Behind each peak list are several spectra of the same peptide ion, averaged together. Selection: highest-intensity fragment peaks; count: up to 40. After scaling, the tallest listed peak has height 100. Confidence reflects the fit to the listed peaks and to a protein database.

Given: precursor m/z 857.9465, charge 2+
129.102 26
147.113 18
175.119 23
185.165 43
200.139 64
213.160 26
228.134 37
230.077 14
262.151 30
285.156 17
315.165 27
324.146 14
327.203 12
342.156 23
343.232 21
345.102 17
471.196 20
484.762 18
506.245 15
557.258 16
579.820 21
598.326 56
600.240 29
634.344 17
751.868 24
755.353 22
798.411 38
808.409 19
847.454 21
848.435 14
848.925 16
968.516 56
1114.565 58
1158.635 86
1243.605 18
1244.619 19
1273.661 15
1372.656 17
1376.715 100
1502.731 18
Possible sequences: {"VLNDDPTLNVKEETK": 0.99}
Calculated mass: 1713.8785 Da
Matched intensity: 36%
Cleavages seen: 10 of 14
Fragment matches: y1 147.113, y4 506.245, y5 634.344, y7 847.454, y10 1158.635, y10 2+ 579.820, y11 1273.661, y13 1502.731, y13 2+ 751.868, y14 2+ 808.409, b2 213.160, b3 327.203, b5 557.258, b7 755.353, y1-H2O 129.102, a2 185.165, int(NDD) 345.102

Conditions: Sample origin: Escherichia coli. Fragmentation: HCD.